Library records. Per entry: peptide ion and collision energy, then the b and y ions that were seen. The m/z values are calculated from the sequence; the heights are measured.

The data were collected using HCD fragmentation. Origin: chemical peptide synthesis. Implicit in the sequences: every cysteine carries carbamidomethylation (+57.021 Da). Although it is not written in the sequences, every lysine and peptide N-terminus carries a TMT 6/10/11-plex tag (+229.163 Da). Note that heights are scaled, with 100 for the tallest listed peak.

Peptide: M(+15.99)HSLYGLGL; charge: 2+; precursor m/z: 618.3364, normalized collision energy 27
<pre>
> m/z:132.102 intensity:1 assignment:y1
> m/z:189.123 intensity:11 assignment:y2
> m/z:302.207 intensity:5 assignment:y3
> m/z:357.694 intensity:11 assignment:b4++
> m/z:359.229 intensity:5 assignment:y4
> m/z:377.206 intensity:1 assignment:b1
> m/z:439.226 intensity:15 assignment:b5++
> m/z:467.736 intensity:100 assignment:b6++
> m/z:514.265 intensity:4 assignment:b2
> m/z:522.292 intensity:7 assignment:y5
> m/z:524.278 intensity:28 assignment:b7++
> m/z:552.789 intensity:31 assignment:b8++
> m/z:601.297 intensity:5 assignment:b3
> m/z:714.381 intensity:10 assignment:b4
> m/z:877.444 intensity:8 assignment:b5
> m/z:934.465 intensity:9 assignment:b6
> m/z:1047.549 intensity:2 assignment:b7
</pre>

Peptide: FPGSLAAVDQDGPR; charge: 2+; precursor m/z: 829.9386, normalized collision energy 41
<pre>
> m/z:175.119 intensity:18 assignment:y1
> m/z:272.172 intensity:5 assignment:y2
> m/z:329.193 intensity:100 assignment:y3
> m/z:377.239 intensity:32 assignment:b1
> m/z:444.220 intensity:2 assignment:y4
> m/z:531.313 intensity:4 assignment:b3
> m/z:572.279 intensity:28 assignment:y5
> m/z:618.345 intensity:9 assignment:b4
> m/z:687.306 intensity:3 assignment:y6
> m/z:731.429 intensity:7 assignment:b5
> m/z:786.374 intensity:2 assignment:y7
> m/z:802.466 intensity:8 assignment:b6
> m/z:857.411 intensity:4 assignment:y8
> m/z:873.503 intensity:6 assignment:b7
> m/z:928.448 intensity:6 assignment:y9
> m/z:972.572 intensity:1 assignment:b8
> m/z:1041.532 intensity:2 assignment:y10
> m/z:1087.599 intensity:4 assignment:b9
> m/z:1128.564 intensity:2 assignment:y11
> m/z:1185.586 intensity:4 assignment:y12
> m/z:1282.639 intensity:20 assignment:y13
> m/z:1330.684 intensity:1 assignment:b11
</pre>

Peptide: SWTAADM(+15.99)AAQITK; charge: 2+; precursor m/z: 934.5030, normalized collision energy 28
<pre>
> m/z:317.202 intensity:31 assignment:b1
> m/z:376.276 intensity:49 assignment:y1
> m/z:477.323 intensity:67 assignment:y2
> m/z:503.282 intensity:36 assignment:b2
> m/z:590.407 intensity:33 assignment:y3
> m/z:604.329 intensity:29 assignment:b3
> m/z:675.366 intensity:23 assignment:b4
> m/z:718.466 intensity:31 assignment:y4
> m/z:746.403 intensity:34 assignment:b5
> m/z:789.503 intensity:12 assignment:y5
> m/z:861.430 intensity:100 assignment:b6
> m/z:1007.576 intensity:52 assignment:y7
> m/z:1193.640 intensity:22 assignment:y9
> m/z:1264.677 intensity:20 assignment:y10
> m/z:1278.599 intensity:15 assignment:b10
> m/z:1391.683 intensity:19 assignment:b11
</pre>

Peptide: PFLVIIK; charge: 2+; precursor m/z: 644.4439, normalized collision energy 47
<pre>
> m/z:327.223 intensity:5 assignment:b1
> m/z:376.276 intensity:77 assignment:y1
> m/z:474.291 intensity:89 assignment:b2
> m/z:489.360 intensity:50 assignment:y2
> m/z:587.375 intensity:100 assignment:b3
> m/z:602.444 intensity:34 assignment:y3
> m/z:686.444 intensity:60 assignment:b4
> m/z:701.512 intensity:19 assignment:y4
> m/z:799.528 intensity:17 assignment:b5
> m/z:814.596 intensity:7 assignment:y5
> m/z:912.612 intensity:3 assignment:b6
> m/z:961.665 intensity:3 assignment:y6
</pre>

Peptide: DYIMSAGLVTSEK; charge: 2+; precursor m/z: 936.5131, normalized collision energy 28
<pre>
> m/z:345.197 intensity:70 assignment:b1
> m/z:376.276 intensity:70 assignment:y1
> m/z:505.318 intensity:20 assignment:y2
> m/z:508.260 intensity:55 assignment:b2
> m/z:592.350 intensity:38 assignment:y3
> m/z:621.345 intensity:100 assignment:b3
> m/z:693.398 intensity:81 assignment:y4
> m/z:752.385 intensity:71 assignment:b4
> m/z:792.466 intensity:54 assignment:y5
> m/z:839.417 intensity:44 assignment:b5
> m/z:905.551 intensity:19 assignment:y6
> m/z:910.454 intensity:59 assignment:b6
> m/z:962.572 intensity:74 assignment:y7
> m/z:967.476 intensity:27 assignment:b7
> m/z:1033.609 intensity:32 assignment:y8
> m/z:1080.560 intensity:40 assignment:b8
> m/z:1120.641 intensity:56 assignment:y9
> m/z:1179.628 intensity:39 assignment:b9
> m/z:1251.682 intensity:63 assignment:y10
> m/z:1280.676 intensity:14 assignment:b10
> m/z:1364.766 intensity:23 assignment:y11
> m/z:1496.750 intensity:12 assignment:b12
> m/z:1527.829 intensity:19 assignment:y12
</pre>